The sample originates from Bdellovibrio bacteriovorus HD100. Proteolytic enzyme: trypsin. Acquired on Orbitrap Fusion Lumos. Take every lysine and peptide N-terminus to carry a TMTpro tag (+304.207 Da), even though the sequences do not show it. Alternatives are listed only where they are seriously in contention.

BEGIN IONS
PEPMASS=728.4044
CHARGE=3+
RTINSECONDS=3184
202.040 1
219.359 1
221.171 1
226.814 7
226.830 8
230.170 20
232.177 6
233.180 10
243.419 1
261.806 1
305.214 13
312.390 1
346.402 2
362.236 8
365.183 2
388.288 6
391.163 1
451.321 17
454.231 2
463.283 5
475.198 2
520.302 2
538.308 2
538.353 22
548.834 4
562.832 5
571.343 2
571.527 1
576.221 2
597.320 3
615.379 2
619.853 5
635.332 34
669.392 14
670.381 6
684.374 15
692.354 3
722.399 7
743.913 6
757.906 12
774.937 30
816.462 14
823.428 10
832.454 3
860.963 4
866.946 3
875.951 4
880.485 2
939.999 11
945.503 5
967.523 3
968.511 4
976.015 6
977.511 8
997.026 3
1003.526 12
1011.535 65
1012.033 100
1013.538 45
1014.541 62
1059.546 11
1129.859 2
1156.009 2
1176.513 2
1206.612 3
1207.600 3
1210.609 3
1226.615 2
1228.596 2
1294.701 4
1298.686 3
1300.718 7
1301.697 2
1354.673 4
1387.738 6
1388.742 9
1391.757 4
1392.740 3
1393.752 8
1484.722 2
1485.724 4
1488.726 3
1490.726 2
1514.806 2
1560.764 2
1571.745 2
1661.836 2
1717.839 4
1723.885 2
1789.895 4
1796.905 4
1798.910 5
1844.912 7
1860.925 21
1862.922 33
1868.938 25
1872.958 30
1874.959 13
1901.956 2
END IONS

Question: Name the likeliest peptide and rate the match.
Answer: GTGDGKNEFMSK (0.99)

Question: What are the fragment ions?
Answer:
305.21 whole tag
362.24 b1
391.16 internal NEF
451.32 y1
463.28 b2
520.30 b3
538.35 y2
562.83 b6 2+
619.85 b7 2+
635.33 b4
669.39 y3
684.37 b8 2+
692.35 b5
722.40 precursor-H2O 3+
757.91 b9 2+
774.94 y8 2+
816.46 y4
823.43 b10 2+
832.45 y9 2+
860.96 y10 2+
866.95 b11 2+
945.50 y5
1059.55 y6
1514.81 b9

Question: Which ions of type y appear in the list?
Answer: y1, y2, y3, y4, y5, y6, y8, y9 and y10.

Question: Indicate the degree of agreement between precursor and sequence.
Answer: +1.8 ppm, based on a calculated m/z of 728.4031.

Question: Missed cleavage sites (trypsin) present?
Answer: Uncut after K6; total 1.

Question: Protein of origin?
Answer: Flagellar P-ring protein (flgI, Q6MQD7), residues 52 to 63.